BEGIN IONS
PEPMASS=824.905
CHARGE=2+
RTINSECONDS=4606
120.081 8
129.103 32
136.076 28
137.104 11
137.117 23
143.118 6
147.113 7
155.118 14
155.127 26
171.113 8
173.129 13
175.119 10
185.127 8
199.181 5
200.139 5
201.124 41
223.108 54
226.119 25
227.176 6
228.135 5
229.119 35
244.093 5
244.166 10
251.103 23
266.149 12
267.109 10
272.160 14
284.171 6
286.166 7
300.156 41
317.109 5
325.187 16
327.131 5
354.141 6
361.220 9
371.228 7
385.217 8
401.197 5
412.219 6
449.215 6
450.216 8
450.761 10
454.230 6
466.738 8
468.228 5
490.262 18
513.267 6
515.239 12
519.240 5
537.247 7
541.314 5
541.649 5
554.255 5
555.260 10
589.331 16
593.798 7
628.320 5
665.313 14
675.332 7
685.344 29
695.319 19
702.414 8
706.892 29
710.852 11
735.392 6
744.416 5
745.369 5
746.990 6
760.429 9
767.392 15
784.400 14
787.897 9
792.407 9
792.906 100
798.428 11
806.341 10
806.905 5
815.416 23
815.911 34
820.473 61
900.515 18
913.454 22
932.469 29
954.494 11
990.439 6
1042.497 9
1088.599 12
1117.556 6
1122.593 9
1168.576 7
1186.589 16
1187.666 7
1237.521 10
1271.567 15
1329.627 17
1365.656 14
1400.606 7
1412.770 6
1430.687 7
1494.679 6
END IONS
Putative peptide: DIAYPLR(+10.01)DYM(+15.99)TEK(+8.01) 99%
PTMs: a heavy SILAC label on R7, oxidation on M10 and a heavy SILAC label on K13; Calculated monoisotopic mass: 1647.7933 Da; Intensity explained: 32%; Bonds covered: 9 of 12; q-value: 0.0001; Precursor neutral mass: 1647.795 Da; Stretches of unproven order: P5-D8
Ion assignments: 136.076 -> immonium Y | 137.117 -> y1-H2O | 155.127 -> y1 | 201.124 -> a2 | 229.119 -> b2 | 272.160 -> a3 | 284.171 -> y2 | 300.156 -> b3 | 385.217 -> y3 | 593.798 -> y9++ | 675.332 -> y10++ | 695.319 -> y5 | 710.852 -> y11++ | 735.392 -> y12-CH4SO++ | 767.392 -> y12++ | 792.906 -> p-CH4SO++ | 954.494 -> b8 | 1117.556 -> b9 | 1122.593 -> y9-CH4SO | 1168.576 -> y9-H2O | 1186.589 -> y9 | 1430.687 -> b12-CH4SO | 1494.679 -> b12

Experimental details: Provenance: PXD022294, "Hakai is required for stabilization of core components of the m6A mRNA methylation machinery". The biological material was derived from Drosophila melanogaster. Sample conditions: strain: S2R+; material: cells; silac mix: Hakai knockdown (heavy) vs lacZ control knockdown (light), forward. The digest was prepared with trypsin. Run on Q Exactive Plus, fragmented with HCD.